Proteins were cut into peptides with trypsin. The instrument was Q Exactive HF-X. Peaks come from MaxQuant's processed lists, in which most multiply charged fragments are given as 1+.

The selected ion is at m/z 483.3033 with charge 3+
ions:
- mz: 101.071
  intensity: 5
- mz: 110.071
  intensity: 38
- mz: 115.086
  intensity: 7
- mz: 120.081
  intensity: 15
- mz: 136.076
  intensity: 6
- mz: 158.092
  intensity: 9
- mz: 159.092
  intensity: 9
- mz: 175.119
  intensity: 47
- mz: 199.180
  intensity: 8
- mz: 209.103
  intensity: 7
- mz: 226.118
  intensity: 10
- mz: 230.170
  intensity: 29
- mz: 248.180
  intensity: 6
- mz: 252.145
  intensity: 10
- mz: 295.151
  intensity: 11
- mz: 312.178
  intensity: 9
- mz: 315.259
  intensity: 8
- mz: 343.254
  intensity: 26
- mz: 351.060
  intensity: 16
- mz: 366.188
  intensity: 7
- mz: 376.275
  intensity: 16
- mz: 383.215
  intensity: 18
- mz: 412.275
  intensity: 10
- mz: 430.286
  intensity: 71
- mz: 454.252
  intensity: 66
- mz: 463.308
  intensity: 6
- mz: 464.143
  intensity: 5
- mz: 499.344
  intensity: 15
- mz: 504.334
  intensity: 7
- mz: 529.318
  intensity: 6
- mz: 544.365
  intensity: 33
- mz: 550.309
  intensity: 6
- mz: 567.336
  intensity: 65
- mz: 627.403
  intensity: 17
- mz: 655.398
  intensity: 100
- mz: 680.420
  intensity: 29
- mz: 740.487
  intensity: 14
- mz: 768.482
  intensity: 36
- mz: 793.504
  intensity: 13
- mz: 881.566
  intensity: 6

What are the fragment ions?
175.119: y1 +R
312.178: y2 +H
383.215: y3 +A
454.252: y4 +A
567.336: y5 +L
680.420: y6 +L
793.504: y7 +L
343.254: b1 +(+229.16)-I
430.286: b2 +S
655.398: b4 +PQ
768.482: b5 +L
881.566: b6 +L
158.092: y1-NH3
295.151: y2-NH3
366.188: y3-NH3
550.309: y5-NH3
412.275: b2-H2O
315.259: a1
499.344: a3
627.403: a4
740.487: a5
209.103: internal AH
226.118: internal PQ
101.071: Q immonium
110.071: H immonium
230.170: tag ion

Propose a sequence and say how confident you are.
(+229.16)-ISPQLLLAAHR
Estimated confidence: 99%
Other contenders: none found